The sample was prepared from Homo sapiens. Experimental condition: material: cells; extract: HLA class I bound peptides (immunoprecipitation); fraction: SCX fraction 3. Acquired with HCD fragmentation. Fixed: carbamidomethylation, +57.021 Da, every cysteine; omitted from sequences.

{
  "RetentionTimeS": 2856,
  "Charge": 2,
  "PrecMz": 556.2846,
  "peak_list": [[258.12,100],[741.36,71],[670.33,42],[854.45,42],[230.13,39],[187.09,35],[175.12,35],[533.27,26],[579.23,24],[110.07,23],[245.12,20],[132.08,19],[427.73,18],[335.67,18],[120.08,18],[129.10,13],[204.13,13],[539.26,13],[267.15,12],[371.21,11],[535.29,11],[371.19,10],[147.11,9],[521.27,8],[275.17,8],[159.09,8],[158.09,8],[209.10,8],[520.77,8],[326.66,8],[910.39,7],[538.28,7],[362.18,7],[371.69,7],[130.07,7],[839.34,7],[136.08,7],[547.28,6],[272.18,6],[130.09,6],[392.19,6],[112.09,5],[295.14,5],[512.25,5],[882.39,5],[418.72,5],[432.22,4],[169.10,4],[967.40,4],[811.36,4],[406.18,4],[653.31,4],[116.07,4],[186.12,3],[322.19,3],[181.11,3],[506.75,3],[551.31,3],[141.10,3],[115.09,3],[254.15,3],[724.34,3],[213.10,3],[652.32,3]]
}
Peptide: AWIAHTQQ(deam)R - likely, 65%; else AWIAHTQ(deam)QR - unlikely, 35%
The site of the modification is ambiguous.
Organism: Homo sapiens; Observed mass: 1110.555 Da
Identified fragments (best match): {"b2": 258.12, "y6": 741.36, "y5": 670.33, "y7": 854.45, "a2": 230.13, "y1": 175.12, "y4": 533.27, "Imm-H": 110.07, "y7++": 427.73, "y5++": 335.67, "b3": 371.21, "y6++": 371.19, "Imm-W": 159.09, "y1-NH3": 158.09, "internal AH": 209.10, "y8++": 520.77, "y5-H2O++": 326.66, "y6-H2O++": 362.18, "precursor-H2O++": 547.28, "Imm-R-NH3": 112.09, "y8-NH3++": 512.25, "y7-H2O++": 418.72, "y3": 432.22, "y5-NH3": 653.31, "internal IAH": 322.19, "internal AH-CO": 181.11, "y6-NH3": 724.34, "y5-H2O": 652.32}